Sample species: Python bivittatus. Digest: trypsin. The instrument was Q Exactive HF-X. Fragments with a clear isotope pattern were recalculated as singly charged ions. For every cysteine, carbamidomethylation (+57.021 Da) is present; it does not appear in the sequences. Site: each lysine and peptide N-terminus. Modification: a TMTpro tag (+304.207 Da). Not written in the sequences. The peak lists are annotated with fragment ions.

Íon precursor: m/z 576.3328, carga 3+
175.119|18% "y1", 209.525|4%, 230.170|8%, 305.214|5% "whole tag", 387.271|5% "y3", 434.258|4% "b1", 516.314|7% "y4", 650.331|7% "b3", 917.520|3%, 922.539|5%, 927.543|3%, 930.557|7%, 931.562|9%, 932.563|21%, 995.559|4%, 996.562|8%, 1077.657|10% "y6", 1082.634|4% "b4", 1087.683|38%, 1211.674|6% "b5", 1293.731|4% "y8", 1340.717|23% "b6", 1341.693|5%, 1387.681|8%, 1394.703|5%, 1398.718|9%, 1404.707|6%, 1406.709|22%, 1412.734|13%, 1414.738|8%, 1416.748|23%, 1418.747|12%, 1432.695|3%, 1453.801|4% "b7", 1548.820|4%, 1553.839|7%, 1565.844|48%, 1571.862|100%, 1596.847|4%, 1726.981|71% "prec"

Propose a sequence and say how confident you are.
ETDKEEIVR
Match confidence: secure